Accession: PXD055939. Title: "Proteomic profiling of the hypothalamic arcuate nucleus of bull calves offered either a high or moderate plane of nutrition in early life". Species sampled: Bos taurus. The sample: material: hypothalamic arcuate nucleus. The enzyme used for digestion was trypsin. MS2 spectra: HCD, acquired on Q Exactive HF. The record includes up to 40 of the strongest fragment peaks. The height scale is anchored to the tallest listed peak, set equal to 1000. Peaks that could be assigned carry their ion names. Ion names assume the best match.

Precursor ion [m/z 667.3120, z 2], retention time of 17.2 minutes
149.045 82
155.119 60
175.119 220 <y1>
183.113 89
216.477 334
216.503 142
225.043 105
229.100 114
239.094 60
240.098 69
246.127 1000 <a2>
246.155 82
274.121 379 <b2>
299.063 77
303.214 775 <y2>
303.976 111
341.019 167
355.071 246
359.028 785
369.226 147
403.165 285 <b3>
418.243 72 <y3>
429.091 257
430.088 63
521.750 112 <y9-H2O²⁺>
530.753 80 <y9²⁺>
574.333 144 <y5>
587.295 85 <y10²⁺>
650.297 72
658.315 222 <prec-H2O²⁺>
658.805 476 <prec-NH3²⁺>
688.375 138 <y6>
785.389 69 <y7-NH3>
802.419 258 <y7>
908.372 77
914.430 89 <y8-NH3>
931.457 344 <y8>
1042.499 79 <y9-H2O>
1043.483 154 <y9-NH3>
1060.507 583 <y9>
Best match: C[Carbamidomethyl]LEENNGVDKR
Posterior probability: 0.65
Alternatives: C[Carbamidomethyl]IEENNGVDKR 0.35
These differ only by I and L, which have the same mass.
Observed mass: 1332.609 Da